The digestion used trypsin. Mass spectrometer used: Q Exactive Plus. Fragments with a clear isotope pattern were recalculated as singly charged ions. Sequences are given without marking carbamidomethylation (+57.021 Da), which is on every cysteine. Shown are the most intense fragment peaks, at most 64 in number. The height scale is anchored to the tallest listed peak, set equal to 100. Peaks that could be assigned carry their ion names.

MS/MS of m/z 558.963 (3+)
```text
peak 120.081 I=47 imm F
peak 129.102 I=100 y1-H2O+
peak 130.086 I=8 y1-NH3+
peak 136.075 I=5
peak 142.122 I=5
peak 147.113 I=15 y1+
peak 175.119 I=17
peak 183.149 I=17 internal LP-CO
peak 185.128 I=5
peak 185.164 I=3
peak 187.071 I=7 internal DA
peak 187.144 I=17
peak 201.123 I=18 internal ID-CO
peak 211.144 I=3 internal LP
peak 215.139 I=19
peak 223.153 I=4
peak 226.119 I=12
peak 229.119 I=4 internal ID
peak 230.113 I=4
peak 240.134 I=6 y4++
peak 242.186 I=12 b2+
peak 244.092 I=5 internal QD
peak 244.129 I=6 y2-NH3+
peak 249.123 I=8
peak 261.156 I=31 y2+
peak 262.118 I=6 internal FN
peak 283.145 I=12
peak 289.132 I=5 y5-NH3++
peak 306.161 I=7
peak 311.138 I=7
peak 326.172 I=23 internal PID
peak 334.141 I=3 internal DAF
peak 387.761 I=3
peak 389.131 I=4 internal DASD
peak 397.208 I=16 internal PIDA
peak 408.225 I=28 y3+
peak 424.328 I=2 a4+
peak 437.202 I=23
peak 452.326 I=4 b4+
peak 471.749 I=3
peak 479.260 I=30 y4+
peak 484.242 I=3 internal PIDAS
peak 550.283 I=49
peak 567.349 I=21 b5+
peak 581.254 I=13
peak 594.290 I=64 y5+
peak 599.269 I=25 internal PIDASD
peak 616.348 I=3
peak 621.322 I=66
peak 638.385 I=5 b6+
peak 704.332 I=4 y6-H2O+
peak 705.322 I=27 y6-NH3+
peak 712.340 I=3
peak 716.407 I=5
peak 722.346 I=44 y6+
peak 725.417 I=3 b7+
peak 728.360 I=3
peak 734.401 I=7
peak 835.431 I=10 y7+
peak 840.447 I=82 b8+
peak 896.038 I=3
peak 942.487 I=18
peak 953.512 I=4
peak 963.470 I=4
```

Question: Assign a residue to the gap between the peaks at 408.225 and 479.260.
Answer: That is a gap of 71.035, so it matches alanine (A) (residue mass 71.037).

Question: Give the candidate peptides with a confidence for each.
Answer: KLPIDASDLQDAFNK
Conf.: confident, 99%
Close rivals: -

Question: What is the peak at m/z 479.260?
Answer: The peak at m/z 479.260 is assigned to y4+, which represents the last 4 residues (AFNK), charge 1+.

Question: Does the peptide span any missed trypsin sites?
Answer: 1 found, after K1.